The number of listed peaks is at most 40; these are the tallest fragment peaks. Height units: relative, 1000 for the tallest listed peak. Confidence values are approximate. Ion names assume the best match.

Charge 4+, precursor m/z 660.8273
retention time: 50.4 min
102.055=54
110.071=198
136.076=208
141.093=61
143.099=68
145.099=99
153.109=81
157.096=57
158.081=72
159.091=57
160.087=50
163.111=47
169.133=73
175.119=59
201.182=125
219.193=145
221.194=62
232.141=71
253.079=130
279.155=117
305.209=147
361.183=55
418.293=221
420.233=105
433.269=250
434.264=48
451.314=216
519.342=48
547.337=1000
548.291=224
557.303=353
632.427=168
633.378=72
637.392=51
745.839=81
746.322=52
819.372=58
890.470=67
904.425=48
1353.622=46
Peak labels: 175.119 is y1 | 232.141 is y2 | 361.183 is y3 | 557.303 is y5 | 279.155 is y5++ | 890.470 is y8 | 433.269 is b1 | 1353.622 is b9 | 745.839 is b10++ | 819.372 is b11++ | 904.425 is b13++ | 102.055 is E immonium | 110.071 is H immonium | 136.076 is Y immonium
Proposed peptides:
- (+304.21)-QPSEDDDVYHFIGYIPVEGR - very high, 99%
Matched intensity: 32%; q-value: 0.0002; Observed mass: 2639.280 Da; Residues the ladder does not order: P2-Y9, Y14-I15, P16-V17

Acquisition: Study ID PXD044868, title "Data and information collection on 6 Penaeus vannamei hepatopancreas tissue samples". The sample under study is from Penaeus vannamei. Conditions of this sample: material: hepatopancreas; treatment: white spot syndrome virus infection; time: 12 h post infection. The protease used was trypsin. Spectra from Q Exactive HF.